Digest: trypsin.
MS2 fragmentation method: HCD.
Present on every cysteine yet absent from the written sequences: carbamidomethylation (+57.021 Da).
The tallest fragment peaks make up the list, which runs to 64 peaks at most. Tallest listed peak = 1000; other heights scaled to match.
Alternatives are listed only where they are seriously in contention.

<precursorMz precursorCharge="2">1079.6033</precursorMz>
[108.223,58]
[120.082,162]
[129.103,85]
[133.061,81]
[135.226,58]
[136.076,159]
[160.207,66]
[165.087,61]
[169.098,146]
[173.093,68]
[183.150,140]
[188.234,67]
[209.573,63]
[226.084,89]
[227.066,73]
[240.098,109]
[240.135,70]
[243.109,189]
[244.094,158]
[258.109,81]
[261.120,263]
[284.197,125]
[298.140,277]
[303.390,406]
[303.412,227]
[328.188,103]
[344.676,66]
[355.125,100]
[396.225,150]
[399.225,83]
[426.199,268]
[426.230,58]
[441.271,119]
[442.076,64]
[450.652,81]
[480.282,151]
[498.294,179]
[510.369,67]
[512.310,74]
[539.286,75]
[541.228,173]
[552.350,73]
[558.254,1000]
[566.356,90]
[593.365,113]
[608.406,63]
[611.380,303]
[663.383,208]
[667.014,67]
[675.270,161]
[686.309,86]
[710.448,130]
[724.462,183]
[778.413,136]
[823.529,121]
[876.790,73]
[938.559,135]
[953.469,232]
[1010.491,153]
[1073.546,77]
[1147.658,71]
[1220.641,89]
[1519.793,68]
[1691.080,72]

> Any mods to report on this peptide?
No, none.

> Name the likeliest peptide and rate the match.
#1 LGIVDLLVDPLGPGLQPAEQN (90%)

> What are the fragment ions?
133.061: y1
169.098: PA internal
240.098: EQ-H2O internal
243.109: y2-H2O
244.094: y2-NH3
258.109: EQ internal
261.120: y2
284.197: b3
298.140: PAE internal
328.188: IVD internal
396.225: PGLQ internal
426.199: QPAE internal
441.271: IVDL internal
480.282: b5-H2O
498.294: b5
541.228: y5-NH3
558.254: y5
593.365: b6-H2O
611.380: b6
686.309: y6
724.462: b7
823.529: b8
938.559: b9
953.469: y9
1010.491: y10
1220.641: y12